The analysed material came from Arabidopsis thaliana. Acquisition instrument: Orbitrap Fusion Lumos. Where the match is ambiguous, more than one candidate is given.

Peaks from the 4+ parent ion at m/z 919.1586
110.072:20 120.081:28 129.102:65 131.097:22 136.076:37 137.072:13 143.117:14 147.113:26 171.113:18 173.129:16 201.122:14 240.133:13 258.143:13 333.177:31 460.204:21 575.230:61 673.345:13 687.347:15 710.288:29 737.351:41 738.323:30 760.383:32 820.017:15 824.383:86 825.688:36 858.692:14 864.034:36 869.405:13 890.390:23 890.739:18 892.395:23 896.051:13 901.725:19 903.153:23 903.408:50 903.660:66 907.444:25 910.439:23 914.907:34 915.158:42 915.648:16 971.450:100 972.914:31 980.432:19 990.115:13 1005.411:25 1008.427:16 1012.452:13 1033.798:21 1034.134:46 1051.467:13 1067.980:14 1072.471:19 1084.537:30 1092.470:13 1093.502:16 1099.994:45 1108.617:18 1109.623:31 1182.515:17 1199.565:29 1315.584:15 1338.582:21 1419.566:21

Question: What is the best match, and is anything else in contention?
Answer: KTDDDPFADVSFHPNEEKESADDLFSGM[Oxidation]TVGEK (99%)

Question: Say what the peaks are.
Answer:
- 971.450: y9
- 824.383: y8
- 903.660: parent-CH4SO⁴⁺ 2nd isotope
- 129.102: y1-H2O
- 575.230: b5
- 903.408: parent-CH4SO⁴⁺ isotope
- 1034.134: y28³⁺ isotope
- 1099.994: y20²⁺
- 915.158: parent-NH3⁴⁺ isotope
- 737.351: y7
- 864.034: b23³⁺
- 825.688: b22³⁺
- 914.907: parent-NH3⁴⁺
- 760.383: y8-CH4SO
- 972.914: b17²⁺
- 333.177: y3
- 738.323: b13²⁺
- 1084.537: y10
- 1199.565: y11
- 120.081: imm(F)
- 147.113: y1
- 907.444: y9-CH4SO
- 1005.411: b9
- 890.390: b8
- 903.153: parent-CH4SO⁴⁺
- 460.204: b4
- 1033.798: y28³⁺
- 1338.582: b12
- 110.072: imm(H)
- 901.725: b24³⁺
- 1182.515: y32³⁺
- 173.129: internal-TV-CO
- 1067.980: y20-CH4SO²⁺
- 201.122: internal-TV
- 1051.467: y19²⁺
- 258.143: y2-H2O
- 1092.470: b19-H2O²⁺
- 673.345: y7-CH4SO

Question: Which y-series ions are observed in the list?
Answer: y1, y3, y7, y8, y9, y10, y11, y19, y20, y28 and y32.

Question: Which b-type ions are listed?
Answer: b4, b5, b8, b9, b12, b13, b17, b22, b23 and b24.

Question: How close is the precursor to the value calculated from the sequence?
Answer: The calculated m/z is 919.1585, so the error is +0.1 ppm.

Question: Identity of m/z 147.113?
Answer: That peak, m/z 147.113, is y1: the last residue (K), charge 1+.